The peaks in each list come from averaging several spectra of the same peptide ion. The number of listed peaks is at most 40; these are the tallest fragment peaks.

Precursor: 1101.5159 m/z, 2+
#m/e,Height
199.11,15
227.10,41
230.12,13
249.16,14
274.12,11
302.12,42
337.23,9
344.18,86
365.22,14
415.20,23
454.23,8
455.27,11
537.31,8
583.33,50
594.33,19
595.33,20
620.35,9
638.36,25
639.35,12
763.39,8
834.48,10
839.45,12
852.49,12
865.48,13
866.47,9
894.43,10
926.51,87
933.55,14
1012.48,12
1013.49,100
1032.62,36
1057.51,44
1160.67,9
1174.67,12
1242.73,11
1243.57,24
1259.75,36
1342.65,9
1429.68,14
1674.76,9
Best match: DWLLNMSVWYMDIDTTAK
Confidence in the match: 0.99
Could also be: n/a
Formula: C100H148N22O30S2; Calculated mass: 2201.0173 Da; Backbone bonds with an ion: 8 of 17; Order not shown by the fragments: D1-W2, N5-M6, W9-Y10, D12-K18
Fragment ions: a_2 (274.12); b_2 (302.12); b_3 (415.20); y_7 (763.39); y_8 (894.43); y_10 (1243.57); y_11 (1342.65); y_12 (1429.68); y_14 (1674.76)

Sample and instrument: Derived from Escherichia coli. The data were collected using HCD fragmentation.